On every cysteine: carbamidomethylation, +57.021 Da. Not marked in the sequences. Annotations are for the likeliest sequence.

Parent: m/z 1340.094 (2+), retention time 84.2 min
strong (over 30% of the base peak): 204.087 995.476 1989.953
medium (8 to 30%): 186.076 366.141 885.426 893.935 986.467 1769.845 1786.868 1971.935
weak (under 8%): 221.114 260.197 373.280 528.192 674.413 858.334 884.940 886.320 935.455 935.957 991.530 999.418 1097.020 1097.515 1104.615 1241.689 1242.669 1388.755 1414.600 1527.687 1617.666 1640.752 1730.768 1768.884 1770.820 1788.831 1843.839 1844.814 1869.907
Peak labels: 260.197: y2, 373.280: y3, 674.413: y6, 886.320: b7, 999.418: b8, 1414.600: b12, 1527.687: b13, 1640.752: b14, 858.334: a7, 186.076: oxonium HexNAc-H2O, 204.087: oxonium HexNAc, 366.141: oxonium HexHexNAc, 528.192: oxonium Hex2HexNAc, 893.935: Y0²⁺, 995.476: Y1²⁺, 1097.020: Y2²⁺, 1786.868: Y0, 1989.953: Y1, 1097.515: Y2²⁺ 13C
Best candidate: ENNEDFHLN(+892.32)ATELLK
Conf.: strong, 90%
Also possible: none
Elemental formula: C111H175N23O53
Matched intensity: 72%
Backbone bonds with an ion: 6 of 14
Protein: Egg-specific protein (693022, Q17219)
Location: 183-197
Species: Bombyx mori

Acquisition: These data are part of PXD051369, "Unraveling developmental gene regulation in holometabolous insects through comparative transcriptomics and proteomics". The sample is from Bombyx mori. The digestion used trypsin. Mass spectrometer: Orbitrap Exploris 480. Fragmentation method: HCD.